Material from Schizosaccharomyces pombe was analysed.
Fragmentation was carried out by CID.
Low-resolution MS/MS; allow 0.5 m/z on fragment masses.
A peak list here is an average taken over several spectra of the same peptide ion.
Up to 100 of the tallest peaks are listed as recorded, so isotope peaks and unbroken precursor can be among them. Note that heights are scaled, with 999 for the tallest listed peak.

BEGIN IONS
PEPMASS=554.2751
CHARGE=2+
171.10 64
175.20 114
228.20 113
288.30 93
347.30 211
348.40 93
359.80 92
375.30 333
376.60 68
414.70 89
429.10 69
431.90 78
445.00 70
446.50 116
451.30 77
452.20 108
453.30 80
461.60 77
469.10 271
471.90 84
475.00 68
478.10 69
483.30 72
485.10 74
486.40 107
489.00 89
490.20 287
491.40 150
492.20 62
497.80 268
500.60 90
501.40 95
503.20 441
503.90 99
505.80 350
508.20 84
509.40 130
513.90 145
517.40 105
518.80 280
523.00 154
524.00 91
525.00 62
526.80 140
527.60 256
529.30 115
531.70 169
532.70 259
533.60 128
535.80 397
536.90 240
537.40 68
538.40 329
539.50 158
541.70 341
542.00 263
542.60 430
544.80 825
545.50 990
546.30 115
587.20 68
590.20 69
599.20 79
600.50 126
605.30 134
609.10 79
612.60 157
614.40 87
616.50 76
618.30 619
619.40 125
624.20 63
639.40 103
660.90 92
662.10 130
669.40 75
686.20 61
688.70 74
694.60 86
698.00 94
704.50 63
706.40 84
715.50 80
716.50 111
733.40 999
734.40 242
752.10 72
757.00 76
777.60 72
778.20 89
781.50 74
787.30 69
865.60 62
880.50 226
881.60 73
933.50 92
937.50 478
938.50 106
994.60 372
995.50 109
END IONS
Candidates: {"LGGFDDQSIR": "99%"}
PTMs: none
Chemical formula: C47H74N14O17
Share of listed intensity explained: 39%
Backbone bonds with an ion: 8 of 9
Protein: Pre-mRNA-splicing ATP-dependent RNA helicase prp28 (prp28, Q9Y7T7)
Residues: 162-171
Organism: Schizosaccharomyces pombe
Stretches of unproven order: Q7-S8
Peak annotations:
  171.10 b2
  175.20 y1
  228.20 b3
  288.30 y2
  347.30 a4
  375.30 y3 or b4
  490.20 b5
  497.80 y9++
  503.20 y4
  545.50 prec-H2O++
  605.30 b6
  618.30 y5
  619.40 y5 isotope
  733.40 y6
  734.40 y6 isotope
  880.50 y7
  881.60 y7 isotope
  933.50 b9
  937.50 y8
  938.50 y8 isotope
  994.60 y9
  995.50 y9 isotope